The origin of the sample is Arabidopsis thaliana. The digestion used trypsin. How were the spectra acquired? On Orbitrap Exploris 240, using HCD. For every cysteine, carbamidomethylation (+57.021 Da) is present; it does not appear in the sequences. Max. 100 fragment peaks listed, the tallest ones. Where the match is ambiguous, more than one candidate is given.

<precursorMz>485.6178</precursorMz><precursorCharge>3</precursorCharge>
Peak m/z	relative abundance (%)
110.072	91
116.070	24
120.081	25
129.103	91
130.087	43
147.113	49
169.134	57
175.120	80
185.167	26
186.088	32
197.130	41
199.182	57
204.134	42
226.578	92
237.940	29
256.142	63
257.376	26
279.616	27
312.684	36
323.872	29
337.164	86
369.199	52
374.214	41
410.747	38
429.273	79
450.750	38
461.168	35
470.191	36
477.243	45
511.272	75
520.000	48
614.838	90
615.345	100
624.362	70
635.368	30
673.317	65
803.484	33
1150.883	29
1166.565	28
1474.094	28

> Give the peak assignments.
{"y1": 175.120, "y3": 374.214, "y4": 511.272, "y4++": 256.142, "y5": 624.362, "y5++": 312.684, "y7++": 410.747, "y10++": 614.838, "b5": 635.368, "a2": 199.182, "int HAQ": 337.164, "imm H": 110.072, "y10++ isotope": 615.345}

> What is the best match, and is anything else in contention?
IIHRDPVLHAQR
Est. probability: 99%

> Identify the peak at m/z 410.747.
That peak, m/z 410.747, is y7++: the last 7 residues (PVLHAQR), charge 2+.

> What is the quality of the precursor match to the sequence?
The deviation from the calculated m/z of 485.6161 is +3.4 ppm.

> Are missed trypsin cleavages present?
1, C-terminal to R4.